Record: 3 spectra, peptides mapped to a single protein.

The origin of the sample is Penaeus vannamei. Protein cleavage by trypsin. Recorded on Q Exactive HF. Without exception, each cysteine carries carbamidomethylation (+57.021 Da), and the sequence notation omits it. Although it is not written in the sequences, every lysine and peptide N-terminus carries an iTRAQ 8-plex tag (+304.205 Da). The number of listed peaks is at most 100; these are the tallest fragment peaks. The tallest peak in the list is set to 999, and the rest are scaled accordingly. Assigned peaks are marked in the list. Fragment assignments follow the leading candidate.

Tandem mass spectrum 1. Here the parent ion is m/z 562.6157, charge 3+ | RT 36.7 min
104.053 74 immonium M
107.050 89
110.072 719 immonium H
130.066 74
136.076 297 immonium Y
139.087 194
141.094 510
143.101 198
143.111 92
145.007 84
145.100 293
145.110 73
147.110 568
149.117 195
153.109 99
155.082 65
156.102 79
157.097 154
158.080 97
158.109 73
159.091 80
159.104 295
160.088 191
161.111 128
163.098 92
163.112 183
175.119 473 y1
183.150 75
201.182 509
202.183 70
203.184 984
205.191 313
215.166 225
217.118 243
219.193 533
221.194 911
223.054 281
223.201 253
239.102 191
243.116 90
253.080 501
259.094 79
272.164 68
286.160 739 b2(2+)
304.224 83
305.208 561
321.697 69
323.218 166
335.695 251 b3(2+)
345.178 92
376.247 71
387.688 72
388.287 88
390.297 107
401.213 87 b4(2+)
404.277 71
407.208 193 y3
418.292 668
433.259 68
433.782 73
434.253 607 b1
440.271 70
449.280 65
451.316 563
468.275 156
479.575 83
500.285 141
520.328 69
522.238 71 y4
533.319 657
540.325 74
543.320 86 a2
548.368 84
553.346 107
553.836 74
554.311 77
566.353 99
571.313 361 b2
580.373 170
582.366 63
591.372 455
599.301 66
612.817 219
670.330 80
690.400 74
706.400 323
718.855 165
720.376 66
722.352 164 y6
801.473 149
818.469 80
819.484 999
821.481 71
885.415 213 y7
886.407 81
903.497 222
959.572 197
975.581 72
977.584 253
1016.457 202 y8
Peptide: EHVMYSLDMTR
Conf.: 99%

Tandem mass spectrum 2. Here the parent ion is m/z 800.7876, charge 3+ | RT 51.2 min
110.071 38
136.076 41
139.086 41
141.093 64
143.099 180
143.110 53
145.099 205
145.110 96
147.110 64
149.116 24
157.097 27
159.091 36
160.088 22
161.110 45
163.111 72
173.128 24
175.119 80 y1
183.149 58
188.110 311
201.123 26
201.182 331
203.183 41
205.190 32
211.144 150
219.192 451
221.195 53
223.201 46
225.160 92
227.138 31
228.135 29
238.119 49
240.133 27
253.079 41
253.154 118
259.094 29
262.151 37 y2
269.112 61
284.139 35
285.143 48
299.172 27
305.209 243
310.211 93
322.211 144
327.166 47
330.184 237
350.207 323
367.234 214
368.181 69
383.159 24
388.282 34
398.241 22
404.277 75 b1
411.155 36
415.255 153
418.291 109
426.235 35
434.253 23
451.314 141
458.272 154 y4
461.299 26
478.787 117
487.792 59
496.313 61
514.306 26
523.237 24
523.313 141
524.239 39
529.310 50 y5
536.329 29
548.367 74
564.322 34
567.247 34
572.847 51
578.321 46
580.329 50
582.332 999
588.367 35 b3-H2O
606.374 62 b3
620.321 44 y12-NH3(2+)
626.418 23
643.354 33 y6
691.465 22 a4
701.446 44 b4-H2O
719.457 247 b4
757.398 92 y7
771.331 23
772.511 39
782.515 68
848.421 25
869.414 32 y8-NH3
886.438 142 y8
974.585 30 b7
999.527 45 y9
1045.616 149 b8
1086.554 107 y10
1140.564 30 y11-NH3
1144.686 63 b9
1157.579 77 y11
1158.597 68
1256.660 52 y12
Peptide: VTTLPTGAVVASLENNAPVSR
Conf.: 99%

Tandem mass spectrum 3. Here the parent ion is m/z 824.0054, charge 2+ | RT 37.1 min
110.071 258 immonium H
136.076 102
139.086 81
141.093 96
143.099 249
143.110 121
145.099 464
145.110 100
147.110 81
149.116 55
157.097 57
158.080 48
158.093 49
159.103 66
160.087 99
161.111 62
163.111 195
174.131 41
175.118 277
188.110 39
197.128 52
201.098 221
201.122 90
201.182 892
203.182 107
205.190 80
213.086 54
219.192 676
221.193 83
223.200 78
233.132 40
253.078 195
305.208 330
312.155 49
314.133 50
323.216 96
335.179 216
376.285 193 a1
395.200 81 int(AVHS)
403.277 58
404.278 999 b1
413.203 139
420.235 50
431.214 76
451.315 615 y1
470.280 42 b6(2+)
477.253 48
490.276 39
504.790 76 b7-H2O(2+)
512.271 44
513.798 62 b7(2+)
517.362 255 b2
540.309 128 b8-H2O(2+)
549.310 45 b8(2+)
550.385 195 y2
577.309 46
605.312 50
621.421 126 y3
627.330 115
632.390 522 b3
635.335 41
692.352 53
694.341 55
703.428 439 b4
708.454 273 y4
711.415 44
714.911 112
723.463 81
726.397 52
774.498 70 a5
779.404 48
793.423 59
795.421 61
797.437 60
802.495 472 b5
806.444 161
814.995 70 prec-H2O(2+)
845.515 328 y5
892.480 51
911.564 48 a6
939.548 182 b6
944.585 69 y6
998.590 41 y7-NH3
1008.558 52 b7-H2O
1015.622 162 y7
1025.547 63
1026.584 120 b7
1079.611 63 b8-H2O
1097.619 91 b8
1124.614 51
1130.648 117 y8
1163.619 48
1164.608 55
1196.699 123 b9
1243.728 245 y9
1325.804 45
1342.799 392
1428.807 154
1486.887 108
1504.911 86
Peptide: VIDAVHSAVK
Conf.: 99%

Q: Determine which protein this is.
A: Putative cytochrome b-c1 complex subunit 2, mitochondrial (C7M84_005801, A0A3R7MMN9).

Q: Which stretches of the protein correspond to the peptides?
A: VTTLPTGAVVASLENNAPVSR (80-100), EHVMYSLDMTR (157-167), VIDAVHSAVK (352-361).

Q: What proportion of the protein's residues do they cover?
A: 42 of 452 residues covered (9%).